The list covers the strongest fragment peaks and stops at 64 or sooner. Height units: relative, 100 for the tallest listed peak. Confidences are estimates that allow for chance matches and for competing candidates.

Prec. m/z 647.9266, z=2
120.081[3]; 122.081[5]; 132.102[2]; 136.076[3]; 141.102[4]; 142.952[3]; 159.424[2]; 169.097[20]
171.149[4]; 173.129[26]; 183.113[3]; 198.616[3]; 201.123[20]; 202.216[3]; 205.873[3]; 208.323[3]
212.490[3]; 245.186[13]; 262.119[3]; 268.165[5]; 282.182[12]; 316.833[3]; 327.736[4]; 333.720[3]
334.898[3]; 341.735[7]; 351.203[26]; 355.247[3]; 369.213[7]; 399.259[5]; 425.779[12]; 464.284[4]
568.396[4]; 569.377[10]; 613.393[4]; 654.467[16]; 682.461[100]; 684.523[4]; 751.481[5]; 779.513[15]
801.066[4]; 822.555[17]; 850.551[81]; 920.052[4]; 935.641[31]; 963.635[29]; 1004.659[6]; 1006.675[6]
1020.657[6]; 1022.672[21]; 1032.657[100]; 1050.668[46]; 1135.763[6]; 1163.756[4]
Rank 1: VVRTILPALSLL
Chance of being right: 99%
Could also be: -
Formula: C61H111N15O15
Calculated mass: 1293.8384 Da
Mass error: +0.2 ppm
Matched intensity: 83%
Backbone bonds with an ion: 8 of 11
Precursor neutral mass: 1293.839 Da
Assigned peaks:
682.461  b6
1032.657  b10-H2O
850.551  b8
1050.668  b10
935.641  a9
963.635  b9
173.129  int LS-CO
1022.672  a10
201.123  int LS
169.097  int PA
822.555  a8
654.467  a6
779.513  b7
245.186  y2
282.182  int LPA
425.779  b8^2
569.377  b5
369.213  int PALS
341.735  b6^2
1135.763  a11
613.393  y6
1163.756  b11
171.149  a2
141.102  int PA-CO
355.247  b3
183.113  int LS-H2O
132.102  y1

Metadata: Taxon: Caenorhabditis elegans. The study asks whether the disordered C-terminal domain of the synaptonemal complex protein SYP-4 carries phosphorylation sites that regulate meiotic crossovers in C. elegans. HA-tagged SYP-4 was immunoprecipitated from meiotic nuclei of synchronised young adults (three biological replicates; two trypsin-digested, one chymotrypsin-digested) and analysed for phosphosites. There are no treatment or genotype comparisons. Digest: chymotrypsin.